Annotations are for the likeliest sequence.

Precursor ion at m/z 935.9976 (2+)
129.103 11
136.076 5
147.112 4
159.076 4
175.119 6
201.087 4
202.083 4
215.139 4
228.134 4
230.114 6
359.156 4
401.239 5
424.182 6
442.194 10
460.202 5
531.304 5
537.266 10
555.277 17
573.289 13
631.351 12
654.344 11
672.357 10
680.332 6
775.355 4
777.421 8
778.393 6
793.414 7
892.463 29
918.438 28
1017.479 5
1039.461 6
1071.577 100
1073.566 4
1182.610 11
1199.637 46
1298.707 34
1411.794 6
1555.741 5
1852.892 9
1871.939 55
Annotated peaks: 159.076: b(2), 175.119: y(1), 201.087: internal AE, 215.139: internal TL, 228.134: internal VQ, 230.114: b(3), 359.156: b(4), 442.194: b(5)-H2O, 460.202: b(5), 555.277: b(6)-H2O, 573.289: b(6), 631.351: y(6), 654.344: b(7)-H2O, 672.357: b(7), 1071.577: y(10), 1182.610: y(11)-NH3, 1199.637: y(11), 1298.707: y(12), 1411.794: y(13)
Candidates, best first:
1. SAAETLVQPETIGLTQGR, probability 99%
Modified residues: none
Precursor error: +0.6 ppm
From protein: Uncharacterized protein (NEMVEDRAFT_v1g162410, A7RT80)
Protein positions: 88-105
Observed mass: 1869.981 Da
Order not shown by the fragments: S1-A2, P9-I12, G13-G17

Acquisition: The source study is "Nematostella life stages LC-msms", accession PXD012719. Species of origin: Nematostella vectensis. Protein cleavage by trypsin. Mass spectrometer: Q Exactive. Fragment peaks have been charge-reduced to 1+ wherever their charge could be determined.